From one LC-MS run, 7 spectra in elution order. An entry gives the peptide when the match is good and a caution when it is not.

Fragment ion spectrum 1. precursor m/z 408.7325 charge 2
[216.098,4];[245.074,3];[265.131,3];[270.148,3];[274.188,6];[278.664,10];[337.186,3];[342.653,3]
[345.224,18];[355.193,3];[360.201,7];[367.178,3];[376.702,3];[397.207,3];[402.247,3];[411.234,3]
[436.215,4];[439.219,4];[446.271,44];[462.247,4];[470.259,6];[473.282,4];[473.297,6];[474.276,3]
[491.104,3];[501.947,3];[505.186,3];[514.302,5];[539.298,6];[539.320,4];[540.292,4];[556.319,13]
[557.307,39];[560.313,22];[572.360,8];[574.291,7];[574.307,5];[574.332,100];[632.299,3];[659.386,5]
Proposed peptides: no reliable match

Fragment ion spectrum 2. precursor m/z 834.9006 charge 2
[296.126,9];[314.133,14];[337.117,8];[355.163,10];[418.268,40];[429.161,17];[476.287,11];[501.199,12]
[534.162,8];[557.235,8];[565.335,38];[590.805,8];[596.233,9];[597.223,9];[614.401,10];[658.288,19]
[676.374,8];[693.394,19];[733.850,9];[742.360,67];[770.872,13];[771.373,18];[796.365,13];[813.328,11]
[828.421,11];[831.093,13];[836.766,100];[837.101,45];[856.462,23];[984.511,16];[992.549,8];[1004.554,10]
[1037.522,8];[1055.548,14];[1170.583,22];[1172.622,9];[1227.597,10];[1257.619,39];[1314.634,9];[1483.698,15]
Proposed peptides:
1. (+57.02)-AGPESDAQYQFTGIK: 75%
Peak annotations:
- y4, 418.268
- int(PESD), 429.161
- y5, 565.335
- b6-H2O, 596.233
- y6-NH3, 676.374
- y6, 693.394
- y13-NH3^2, 733.850
- y13^2, 742.360
- y14^2, 770.872
- y14^2 isotope, 771.373
- b8, 813.328
- y7, 856.462
- y8, 984.511
- y9, 1055.548
- y10, 1170.583
- y11, 1257.619
- y13, 1483.698

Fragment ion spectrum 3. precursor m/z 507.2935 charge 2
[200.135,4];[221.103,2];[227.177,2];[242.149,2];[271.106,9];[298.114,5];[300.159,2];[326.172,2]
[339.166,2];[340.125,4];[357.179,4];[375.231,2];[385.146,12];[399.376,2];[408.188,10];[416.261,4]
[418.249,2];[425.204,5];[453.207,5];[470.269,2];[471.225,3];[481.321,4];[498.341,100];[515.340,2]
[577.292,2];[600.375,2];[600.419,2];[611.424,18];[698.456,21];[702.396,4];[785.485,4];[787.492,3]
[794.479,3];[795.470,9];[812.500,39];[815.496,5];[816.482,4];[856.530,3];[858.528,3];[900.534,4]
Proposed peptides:
1. (+57.02)-GSNSLPLLR: 70%
Peak annotations:
- int(LL), 227.177
- b3-H2O, 298.114
- b4-H2O, 385.146
- y4-NH3, 481.321
- y4, 498.341
- y5, 611.424
- y6, 698.456
- y7-H2O, 794.479
- y7-NH3, 795.470
- y7, 812.500

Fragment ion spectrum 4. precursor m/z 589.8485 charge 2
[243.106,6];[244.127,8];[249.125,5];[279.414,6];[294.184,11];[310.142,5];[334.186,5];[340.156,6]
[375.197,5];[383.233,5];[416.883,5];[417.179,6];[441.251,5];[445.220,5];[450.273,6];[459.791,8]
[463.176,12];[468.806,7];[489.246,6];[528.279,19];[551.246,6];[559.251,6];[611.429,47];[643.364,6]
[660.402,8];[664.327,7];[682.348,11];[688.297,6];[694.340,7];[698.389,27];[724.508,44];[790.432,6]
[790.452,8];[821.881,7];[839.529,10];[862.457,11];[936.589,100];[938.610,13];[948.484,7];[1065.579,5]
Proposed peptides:
1. (+57.02)-ANPDLPILIR: 35%
Peak annotations:
- b2, 243.106
- b3, 340.156
- y8-H2O^2, 459.791
- y8^2, 468.806
- b5-NH3, 551.246
- y5, 611.429
- y6, 724.508
- y7, 839.529
- y8, 936.589

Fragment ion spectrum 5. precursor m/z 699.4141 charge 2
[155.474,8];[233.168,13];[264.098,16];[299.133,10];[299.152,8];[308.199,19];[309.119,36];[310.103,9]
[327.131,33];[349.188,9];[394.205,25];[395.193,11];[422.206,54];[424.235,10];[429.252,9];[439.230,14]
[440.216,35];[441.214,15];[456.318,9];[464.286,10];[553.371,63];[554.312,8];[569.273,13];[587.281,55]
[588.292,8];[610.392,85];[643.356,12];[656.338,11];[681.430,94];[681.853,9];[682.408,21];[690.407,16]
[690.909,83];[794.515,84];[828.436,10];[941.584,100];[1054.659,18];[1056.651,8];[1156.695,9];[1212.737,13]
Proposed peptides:
1. (+57.02)-QGTIFLAGPPLVK: 25%
Peak annotations:
- int(PPL), 308.199
- b3-NH3, 327.131
- b4-H2O, 439.230
- b4-NH3, 440.216
- y4, 456.318
- y5, 553.371
- b5-NH3, 587.281
- y6, 610.392
- y7, 681.430
- p-H2O^2, 690.407
- y8, 794.515
- y9, 941.584
- y10, 1054.659
- y12, 1212.737

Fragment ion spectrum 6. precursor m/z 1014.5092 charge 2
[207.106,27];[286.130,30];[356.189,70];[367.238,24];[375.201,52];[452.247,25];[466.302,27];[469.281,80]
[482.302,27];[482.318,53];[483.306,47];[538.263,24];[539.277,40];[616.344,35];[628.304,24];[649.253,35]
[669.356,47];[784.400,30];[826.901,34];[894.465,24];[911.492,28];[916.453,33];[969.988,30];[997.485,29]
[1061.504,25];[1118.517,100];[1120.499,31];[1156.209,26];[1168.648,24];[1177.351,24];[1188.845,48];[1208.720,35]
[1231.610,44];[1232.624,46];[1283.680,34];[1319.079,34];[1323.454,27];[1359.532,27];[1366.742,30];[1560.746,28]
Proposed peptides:
1. (+57.02)-GQLLAEQLGFDFFEASAK: 40%
Peak annotations:
- b3, 356.189
- b4-NH3, 452.247
- b4, 469.281
- b6, 669.356
- y9, 1061.504
- y10, 1118.517
- y11, 1231.610
- y11 isotope, 1232.624

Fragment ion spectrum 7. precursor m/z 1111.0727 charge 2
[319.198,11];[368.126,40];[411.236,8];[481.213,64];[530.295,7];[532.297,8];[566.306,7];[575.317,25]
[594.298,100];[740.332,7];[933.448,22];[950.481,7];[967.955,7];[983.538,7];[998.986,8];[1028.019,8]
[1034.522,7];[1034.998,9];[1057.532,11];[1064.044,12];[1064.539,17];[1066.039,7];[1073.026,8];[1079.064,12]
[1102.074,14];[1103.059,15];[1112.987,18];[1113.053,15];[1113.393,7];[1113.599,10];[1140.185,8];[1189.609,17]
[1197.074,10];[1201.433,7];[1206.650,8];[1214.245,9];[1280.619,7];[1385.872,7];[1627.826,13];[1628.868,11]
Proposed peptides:
1. (+57.02)-YM(+15.99)LLPNQVWDSIIQQATK: 40%
Peak annotations:
- y3, 319.198
- b2, 368.126
- b3, 481.213
- b4-CH4SO, 530.295
- y5, 575.317
- b4, 594.298
- int(PNQVWD), 740.332
- b7, 933.448
- p-CH4SO^2, 1079.064
- p-H2O^2, 1102.074
- y10, 1189.609
- y14, 1627.826

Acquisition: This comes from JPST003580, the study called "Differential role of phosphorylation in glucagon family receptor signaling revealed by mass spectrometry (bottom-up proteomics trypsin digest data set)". Species sampled: Homo sapiens. Sample details: strain: FreeStyle 293-F; material: cells; treatment: vehicle (DMSO); time: 10 min. Protein cleavage by trypsin.